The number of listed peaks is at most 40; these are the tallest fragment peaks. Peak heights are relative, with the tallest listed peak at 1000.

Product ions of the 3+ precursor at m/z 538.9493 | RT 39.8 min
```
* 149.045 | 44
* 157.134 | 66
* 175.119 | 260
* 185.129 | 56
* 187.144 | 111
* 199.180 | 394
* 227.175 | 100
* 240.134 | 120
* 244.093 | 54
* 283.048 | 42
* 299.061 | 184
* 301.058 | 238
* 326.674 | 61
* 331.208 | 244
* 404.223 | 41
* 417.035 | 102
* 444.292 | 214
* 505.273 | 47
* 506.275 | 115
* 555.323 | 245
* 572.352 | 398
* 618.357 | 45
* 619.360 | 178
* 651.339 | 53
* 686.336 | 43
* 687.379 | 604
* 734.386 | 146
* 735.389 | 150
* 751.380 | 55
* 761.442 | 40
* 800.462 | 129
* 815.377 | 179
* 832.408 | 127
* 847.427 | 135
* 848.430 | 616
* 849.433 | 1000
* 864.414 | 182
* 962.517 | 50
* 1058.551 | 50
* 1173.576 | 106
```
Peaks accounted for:
  175.119 y1 +R
  331.208 y2 +K(+27.99)
  444.292 y3 +L
  572.352 y4 +Q
  687.379 y5 +D
  800.462 y6 +I
  1058.551 y8 +EE
  1173.576 y9 +D
  651.339 y10 2+ +K
  751.380 y12 2+ +AE
  185.129 b2 +IA
  686.336 b6
  815.377 b7 +E
  555.323 y4-NH3
  157.134 a2
Proposed peptide: IAEKDEEIDQLK(+27.99)R [90%]
Chemical formula: C68H115N19O26
Error: +0.0 ppm

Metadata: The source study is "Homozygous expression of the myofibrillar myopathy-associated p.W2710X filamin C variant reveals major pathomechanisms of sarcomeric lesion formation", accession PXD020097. In terms of species, the sample is from Mus musculus. The sample: material: soleus muscle fiber sarcoplasm, laser-microdissected; extract: tryptic digest. Proteins were digested with trypsin. These spectra were measured on Q Exactive.